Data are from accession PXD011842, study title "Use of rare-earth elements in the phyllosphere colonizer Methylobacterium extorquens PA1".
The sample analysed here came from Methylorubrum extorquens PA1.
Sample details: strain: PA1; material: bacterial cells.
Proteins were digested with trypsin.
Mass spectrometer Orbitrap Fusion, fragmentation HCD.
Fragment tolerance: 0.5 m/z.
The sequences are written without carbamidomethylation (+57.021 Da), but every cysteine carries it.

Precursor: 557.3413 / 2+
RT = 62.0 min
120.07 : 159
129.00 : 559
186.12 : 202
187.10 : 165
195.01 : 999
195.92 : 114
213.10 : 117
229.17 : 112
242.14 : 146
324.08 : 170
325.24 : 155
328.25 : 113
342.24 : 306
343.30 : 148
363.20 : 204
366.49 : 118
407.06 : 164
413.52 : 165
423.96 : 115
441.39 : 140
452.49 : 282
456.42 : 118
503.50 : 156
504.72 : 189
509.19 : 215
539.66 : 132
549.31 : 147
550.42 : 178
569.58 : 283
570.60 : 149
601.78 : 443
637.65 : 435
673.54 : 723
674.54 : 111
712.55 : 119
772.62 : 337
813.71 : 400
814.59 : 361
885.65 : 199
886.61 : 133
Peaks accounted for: 503.50 y4, 673.54 y6 +GI, 772.62 y7 +V, 885.65 y8 +L, 229.17 b2 +[Carbamyl]-GK, 342.24 b3 +L, 441.39 b4 +V, 413.52 b8^2+ or a4, 674.54 y6 isotope, 886.61 y8 isotope
Candidates:
#1 [Carbamyl]-GKLVGILTNR (leaning)